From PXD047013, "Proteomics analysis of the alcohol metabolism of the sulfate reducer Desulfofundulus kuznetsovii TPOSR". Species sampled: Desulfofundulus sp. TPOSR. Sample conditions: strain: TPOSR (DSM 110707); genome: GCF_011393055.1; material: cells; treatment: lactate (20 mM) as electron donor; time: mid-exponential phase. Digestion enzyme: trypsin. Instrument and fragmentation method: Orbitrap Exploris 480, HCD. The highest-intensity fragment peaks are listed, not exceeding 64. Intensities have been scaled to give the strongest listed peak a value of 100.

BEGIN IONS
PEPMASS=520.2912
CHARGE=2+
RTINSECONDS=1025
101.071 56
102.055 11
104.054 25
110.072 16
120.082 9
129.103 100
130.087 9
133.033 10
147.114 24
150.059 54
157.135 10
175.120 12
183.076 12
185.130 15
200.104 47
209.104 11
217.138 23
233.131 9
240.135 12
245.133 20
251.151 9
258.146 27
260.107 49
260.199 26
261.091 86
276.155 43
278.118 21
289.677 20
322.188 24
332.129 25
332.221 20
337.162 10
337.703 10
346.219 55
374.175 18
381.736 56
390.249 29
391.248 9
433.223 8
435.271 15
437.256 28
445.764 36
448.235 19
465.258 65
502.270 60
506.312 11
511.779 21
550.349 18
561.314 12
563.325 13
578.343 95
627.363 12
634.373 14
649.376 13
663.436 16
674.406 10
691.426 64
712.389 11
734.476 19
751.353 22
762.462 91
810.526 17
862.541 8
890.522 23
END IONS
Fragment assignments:
- y(1)+, 150.06
- y(2)+, 278.12
- y(6)+, 712.39
- b(4)+, 465.26
- b(4)++, 233.13
- b(5)+, 578.34
- b(5)++, 289.68
- b(6)+, 691.43
- b(6)++, 346.22
- b(7)+, 762.46
- b(7)++, 381.74
- b(8)+, 890.52
- b(8)++, 445.76
- y(2)-H2O+, 260.11
- y(2)-NH3+, 261.09
- y(3)-NH3+, 332.13
- b(2)-NH3+, 240.14
- b(4)-NH3+, 448.24
- b(5)-NH3+, 561.31
- b(6)-NH3+, 674.41
- b(6)-NH3++, 337.70
- b(8)-NH3++, 437.26
- a(5)+, 550.35
- a(6)+, 663.44
- parent-NH3++, 511.78
- int. LA-CO, 157.14
- int. LA, 185.13
- int. QA, 200.10
- int. AH, 209.10
- int. HI, 251.15
- int. AHI, 322.19
- int. QAH, 337.16
- int. AHIL, 435.27
- immonium Q, 101.07
- immonium M, 104.05
- immonium H, 110.07
Candidate peptides: {"KQAHILAQM": "99%"}
Chemical formula: C45H78N14O12S; Theoretical neutral mass: 1038.5644 Da; Mass error: +3.3 ppm; Intensity explained: 66%